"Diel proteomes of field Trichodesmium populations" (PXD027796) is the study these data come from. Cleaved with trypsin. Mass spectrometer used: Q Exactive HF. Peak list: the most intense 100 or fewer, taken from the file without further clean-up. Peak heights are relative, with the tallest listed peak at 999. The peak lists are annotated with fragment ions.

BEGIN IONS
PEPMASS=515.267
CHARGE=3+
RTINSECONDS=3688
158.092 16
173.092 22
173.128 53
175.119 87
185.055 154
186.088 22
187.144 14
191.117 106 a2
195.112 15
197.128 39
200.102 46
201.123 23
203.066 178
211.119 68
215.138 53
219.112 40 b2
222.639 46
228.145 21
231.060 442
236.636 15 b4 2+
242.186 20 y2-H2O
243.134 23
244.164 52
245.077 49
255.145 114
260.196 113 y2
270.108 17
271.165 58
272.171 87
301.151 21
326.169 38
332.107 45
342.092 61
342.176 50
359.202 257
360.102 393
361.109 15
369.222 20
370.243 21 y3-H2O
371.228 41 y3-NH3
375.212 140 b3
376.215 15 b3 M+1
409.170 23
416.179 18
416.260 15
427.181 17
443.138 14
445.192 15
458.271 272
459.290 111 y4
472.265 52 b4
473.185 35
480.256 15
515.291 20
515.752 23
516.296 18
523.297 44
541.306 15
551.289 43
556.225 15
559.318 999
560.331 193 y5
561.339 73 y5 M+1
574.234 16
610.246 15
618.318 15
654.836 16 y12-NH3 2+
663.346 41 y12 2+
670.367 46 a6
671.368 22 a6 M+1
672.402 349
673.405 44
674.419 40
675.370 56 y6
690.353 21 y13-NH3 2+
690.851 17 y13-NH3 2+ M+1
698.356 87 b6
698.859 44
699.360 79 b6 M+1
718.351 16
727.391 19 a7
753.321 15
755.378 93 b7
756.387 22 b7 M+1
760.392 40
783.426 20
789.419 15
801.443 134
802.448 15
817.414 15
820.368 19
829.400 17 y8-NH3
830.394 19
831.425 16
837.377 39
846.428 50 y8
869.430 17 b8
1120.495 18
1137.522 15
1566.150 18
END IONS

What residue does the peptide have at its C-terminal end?
It is lysine (K).

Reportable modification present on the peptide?
None to report.

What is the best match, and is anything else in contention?
FARPPEGNDTAQIK (0.99)

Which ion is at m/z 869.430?
m/z 869.430 is labelled b8, which refers to the first 8 residues (FARPPEGN), charge 1+.

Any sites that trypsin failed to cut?
None present.

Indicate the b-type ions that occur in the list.
b2, b3, b4, b6, b7 and b8.

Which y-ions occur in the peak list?
y2, y4, y5, y6, y8 and y12.